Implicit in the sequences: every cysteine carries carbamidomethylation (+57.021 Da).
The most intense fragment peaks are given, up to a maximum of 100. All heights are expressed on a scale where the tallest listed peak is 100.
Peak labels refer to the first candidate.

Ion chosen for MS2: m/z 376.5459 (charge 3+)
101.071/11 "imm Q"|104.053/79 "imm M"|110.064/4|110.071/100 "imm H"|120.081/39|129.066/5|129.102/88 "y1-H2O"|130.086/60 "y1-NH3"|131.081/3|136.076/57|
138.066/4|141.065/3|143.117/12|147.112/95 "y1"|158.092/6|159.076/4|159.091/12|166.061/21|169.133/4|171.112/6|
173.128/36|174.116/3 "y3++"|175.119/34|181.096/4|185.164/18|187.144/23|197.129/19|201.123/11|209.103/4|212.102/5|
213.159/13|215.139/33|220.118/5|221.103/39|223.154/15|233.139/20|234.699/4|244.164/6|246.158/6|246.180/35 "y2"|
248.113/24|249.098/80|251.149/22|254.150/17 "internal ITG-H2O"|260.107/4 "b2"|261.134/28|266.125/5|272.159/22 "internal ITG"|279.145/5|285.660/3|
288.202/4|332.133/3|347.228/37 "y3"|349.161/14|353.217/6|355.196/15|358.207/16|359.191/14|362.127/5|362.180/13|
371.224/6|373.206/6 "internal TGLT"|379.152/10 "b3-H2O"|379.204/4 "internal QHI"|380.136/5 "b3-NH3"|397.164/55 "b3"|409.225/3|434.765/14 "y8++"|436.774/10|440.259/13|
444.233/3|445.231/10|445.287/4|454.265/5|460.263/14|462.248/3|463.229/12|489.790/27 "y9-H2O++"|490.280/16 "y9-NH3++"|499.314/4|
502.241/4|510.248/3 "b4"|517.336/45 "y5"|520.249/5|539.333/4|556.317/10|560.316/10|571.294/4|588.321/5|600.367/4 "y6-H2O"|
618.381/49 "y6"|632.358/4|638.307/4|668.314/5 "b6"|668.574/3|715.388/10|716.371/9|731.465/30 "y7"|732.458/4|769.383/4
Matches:
#1 MQHITGLTVK (high)
Theoretical neutral mass: 1126.6169 Da; Mass error: -0.9 ppm; Measured neutral mass: 1126.616 Da

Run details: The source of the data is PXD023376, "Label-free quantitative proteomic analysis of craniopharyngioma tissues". Organism: Homo sapiens. Sample conditions: material: tumor tissue; clinical group: papillary craniopharyngioma. Protease for the digest: trypsin. Measured on Q Exactive Plus (HCD).